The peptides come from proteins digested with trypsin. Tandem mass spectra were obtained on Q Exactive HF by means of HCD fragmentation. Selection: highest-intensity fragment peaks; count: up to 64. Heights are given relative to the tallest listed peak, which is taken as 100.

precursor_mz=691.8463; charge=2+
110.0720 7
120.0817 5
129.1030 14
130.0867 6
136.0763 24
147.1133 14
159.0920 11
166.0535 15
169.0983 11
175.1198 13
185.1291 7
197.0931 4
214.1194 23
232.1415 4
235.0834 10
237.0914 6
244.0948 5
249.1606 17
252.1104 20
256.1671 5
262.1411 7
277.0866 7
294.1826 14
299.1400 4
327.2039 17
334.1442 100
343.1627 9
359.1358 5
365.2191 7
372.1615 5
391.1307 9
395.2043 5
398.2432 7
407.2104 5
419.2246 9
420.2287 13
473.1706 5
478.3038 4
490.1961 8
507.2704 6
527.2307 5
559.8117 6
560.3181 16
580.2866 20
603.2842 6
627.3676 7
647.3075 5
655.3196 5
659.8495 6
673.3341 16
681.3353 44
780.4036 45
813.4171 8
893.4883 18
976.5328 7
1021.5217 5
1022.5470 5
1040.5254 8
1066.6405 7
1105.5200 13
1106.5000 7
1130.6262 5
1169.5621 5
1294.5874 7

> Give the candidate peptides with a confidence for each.
VNEM(ox)IVTGQYGR
Confidence in the match: 0.99

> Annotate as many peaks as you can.
136.08  imm. Y
175.12  y1+
197.09  b2-NH3+
214.12  b2+
232.14  y2+
343.16  b3+
391.13  internal NEM(ox)
395.20  y3+
473.17  b4-NH3+
490.20  b4+
580.29  y5+
603.28  b5+
681.34  y6+
780.40  y7+
893.49  y8+
1040.53  y9+
1169.56  y10+

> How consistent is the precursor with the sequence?
The calculated m/z is 691.8403, so the error is +8.7 ppm.